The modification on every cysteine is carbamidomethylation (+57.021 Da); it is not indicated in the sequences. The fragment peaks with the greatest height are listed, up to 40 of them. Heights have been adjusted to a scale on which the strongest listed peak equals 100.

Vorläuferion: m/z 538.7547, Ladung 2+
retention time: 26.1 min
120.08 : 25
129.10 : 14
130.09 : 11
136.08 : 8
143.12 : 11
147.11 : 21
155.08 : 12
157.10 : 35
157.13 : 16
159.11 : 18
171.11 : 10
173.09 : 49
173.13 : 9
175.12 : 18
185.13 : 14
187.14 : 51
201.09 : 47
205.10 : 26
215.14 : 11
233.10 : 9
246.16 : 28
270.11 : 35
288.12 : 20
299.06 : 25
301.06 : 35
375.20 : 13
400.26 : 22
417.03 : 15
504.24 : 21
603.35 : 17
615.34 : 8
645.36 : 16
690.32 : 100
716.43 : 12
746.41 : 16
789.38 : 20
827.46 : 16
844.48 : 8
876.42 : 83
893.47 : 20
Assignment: AESVWEEAR
Reliability: 99%
Modifications: none
Elemental formula: C46H69N13O17
Calculated mass: 1075.4934 Da
Precursor mass error: +1.3 ppm
Bonds covered: 7 of 8
Residues whose order the peaks leave open: A1-E2
Peak labels: 173.09: a2, 175.12: y1, 201.09: b2, 246.16: y2, 270.11: b3-H2O, 288.12: b3, 375.20: y3, 504.24: y4, 690.32: y5, 789.38: y6, 876.42: y7

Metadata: Cleaved with trypsin. The fragmentation method was HCD, and the measurements were made on Q Exactive HF.